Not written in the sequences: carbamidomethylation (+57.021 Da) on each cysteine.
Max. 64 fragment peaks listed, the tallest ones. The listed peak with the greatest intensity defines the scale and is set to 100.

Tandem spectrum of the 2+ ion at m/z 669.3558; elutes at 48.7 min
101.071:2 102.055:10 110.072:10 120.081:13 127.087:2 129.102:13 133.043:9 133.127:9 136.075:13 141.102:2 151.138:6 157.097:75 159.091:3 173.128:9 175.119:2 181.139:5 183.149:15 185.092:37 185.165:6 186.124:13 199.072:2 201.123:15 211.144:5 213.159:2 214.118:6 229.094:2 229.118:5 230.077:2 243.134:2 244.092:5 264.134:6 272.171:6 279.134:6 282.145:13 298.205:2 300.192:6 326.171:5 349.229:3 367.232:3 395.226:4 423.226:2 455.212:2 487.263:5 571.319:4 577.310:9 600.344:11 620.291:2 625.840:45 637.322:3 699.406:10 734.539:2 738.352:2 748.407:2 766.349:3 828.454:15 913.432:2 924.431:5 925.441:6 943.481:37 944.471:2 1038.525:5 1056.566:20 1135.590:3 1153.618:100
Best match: SPPIDEVINTPR - very high
Monoisotopic mass: 1336.6987 Da
Source protein: Importin subunit alpha-7 (KPNA6, O60684)
Taxon: Homo sapiens
Fragment assignments:
175.119	y1 +R
272.171	y2 +P
487.263	y4 +NT
600.344	y5 +I
699.406	y6 +V
828.454	y7 +E
943.481	y8 +D
1056.566	y9 +I
1153.618	y10 +P
577.310	y10(2+)
625.840	y11(2+) +P
185.092	b2 +SP
282.145	b3 +P
395.226	b4 +I
264.134	b3-18
157.097	a2
367.232	a4
183.149	int PI-28
185.165	int VI-28
201.123	int ID-28
211.144	int PI
213.159	int VI
229.118	int ID
326.171	int PID
455.212	int PIDE
102.055	E immonium

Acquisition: The sample material stems from Homo sapiens. The sample: strain: HCA2-hTert; material: primary fibroblasts; genotype: wild type; treatment: heavy SILAC labeling (13C6 Arg, 13C6 Lys); time: 4 days of labeling; medium: SILAC MEM with 15% dialyzed FBS; setting: confluent quiescent culture; fraction: 3. The fragments were produced by HCD.